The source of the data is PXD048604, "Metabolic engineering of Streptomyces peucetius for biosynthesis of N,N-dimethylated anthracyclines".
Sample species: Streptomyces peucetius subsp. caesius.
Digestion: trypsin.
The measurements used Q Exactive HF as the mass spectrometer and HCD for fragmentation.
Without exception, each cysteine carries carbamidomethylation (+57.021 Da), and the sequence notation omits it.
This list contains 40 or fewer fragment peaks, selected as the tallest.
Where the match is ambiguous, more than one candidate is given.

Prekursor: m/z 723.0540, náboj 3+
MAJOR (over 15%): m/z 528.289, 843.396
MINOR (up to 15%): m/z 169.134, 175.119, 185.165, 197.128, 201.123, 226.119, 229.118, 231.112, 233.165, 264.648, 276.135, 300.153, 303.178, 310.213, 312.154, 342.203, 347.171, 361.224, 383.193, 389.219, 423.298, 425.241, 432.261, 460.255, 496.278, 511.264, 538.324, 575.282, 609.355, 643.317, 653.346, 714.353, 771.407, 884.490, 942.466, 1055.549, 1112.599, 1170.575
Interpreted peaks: 175.12 -> y1, 303.18 -> y3, 528.29 -> y5, 264.65 -> y5++, 643.32 -> y6, 714.35 -> y7, 843.40 -> y8, 942.47 -> y9, 1055.55 -> y10, 1170.58 -> y11, 276.14 -> b3, 389.22 -> b4, 460.26 -> b5, 575.28 -> b6, 771.41 -> b8, 884.49 -> b9, 1112.60 -> b11, 511.26 -> y5-NH3, 361.22 -> a4, 432.26 -> a5, 169.13 -> int. PV-CO, 197.13 -> int. PV, 201.12 -> int. LD-CO, 226.12 -> int. PQ, 229.12 -> int. LD, 300.15 -> int. IAD, 310.21 -> int. PVI, 312.15 -> int. DPV, 342.20 -> int. ILD, 383.19 -> int. ADPV, 423.30 -> int. PVIL, 425.24 -> int. DPVI, 538.32 -> int. PVILD
Sequence: AGFIADPVILDLVEADPQGAR (confidence 99%)
PTMs: none; Chemical formula: C97H155N25O31; Calculated mass: 2166.1321 Da; Share of listed intensity explained: 93%; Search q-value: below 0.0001; Neutral mass: 2166.140 Da